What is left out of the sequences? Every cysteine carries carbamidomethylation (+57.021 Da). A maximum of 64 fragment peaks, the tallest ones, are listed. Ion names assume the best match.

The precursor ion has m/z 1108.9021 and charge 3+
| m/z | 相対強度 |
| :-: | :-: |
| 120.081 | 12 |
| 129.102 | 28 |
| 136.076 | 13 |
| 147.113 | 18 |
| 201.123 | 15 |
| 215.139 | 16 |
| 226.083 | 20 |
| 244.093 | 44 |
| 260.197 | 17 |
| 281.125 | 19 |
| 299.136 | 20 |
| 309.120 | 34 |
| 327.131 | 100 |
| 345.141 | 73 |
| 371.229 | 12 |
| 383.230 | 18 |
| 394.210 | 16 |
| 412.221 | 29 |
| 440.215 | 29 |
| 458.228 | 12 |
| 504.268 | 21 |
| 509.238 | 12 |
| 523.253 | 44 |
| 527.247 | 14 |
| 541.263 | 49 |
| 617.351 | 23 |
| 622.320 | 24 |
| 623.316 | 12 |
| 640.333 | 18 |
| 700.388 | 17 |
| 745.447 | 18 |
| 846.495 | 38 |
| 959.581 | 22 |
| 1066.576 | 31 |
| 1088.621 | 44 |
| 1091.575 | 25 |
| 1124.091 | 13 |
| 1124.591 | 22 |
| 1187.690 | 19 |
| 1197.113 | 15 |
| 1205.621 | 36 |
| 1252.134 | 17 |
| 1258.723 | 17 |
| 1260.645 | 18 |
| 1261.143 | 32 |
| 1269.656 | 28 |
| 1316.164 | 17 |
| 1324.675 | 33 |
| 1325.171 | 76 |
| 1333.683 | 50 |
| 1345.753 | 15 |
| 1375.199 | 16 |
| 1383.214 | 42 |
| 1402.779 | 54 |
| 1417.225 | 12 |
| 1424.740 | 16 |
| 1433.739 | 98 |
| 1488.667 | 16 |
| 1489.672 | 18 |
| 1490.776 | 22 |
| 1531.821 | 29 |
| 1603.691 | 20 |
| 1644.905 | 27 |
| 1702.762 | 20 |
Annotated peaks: 129.10: y(1)-18, 136.08: immonium Y, 147.11: y(1), 201.12: internal TV, 215.14: internal TI, 226.08: b(2)-18, 244.09: b(2), 260.20: y(2), 327.13: b(3)-18, 345.14: b(3), 371.23: y(3)-18, 440.22: b(4)-18, 458.23: b(4), 504.27: y(4), 541.26: b(5)-18, 617.35: y(5), 640.33: b(6)-18, 745.45: y(6), 846.50: y(7), 959.58: y(8), 1066.58: y(20)^2+, 1088.62: y(9), 1124.09: y(21)^2+, 1124.59: y(21)^2+ isotope, 1187.69: y(10), 1197.11: y(22)-17^2+, 1205.62: y(22)^2+, 1258.72: y(11), 1260.65: y(23)-18^2+, 1261.14: y(23)-17^2+, 1269.66: y(23)^2+, 1324.68: y(24)-18^2+, 1325.17: y(24)-17^2+, 1333.68: y(24)^2+, 1345.75: y(12), 1383.21: y(25)^2+, 1402.78: y(13), 1424.74: y(26)-18^2+, 1433.74: y(26)^2+, 1531.82: y(14), 1644.91: y(15)
Sequence: ENTITVQQYDSNGTKLEGSAVEITKLDEIK as its M+1 isotope
Probability correct: 90%
Other possibilities: none
Elemental formula: C142H235N37O54
Calculated mass: 3322.6780 Da
Share of listed intensity explained: 74%
Bonds covered: 23 of 29
Order not fixed by the main ion series: E1-N2, S11-K15, D27-E28

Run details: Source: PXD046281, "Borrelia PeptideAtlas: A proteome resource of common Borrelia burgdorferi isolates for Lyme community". Species of origin: Borreliella burgdorferi. Sample details: run type: fraction series; strain: B31-5A4; extract: total proteome, high pH reversed-phase fractionation; fraction: fraction 13.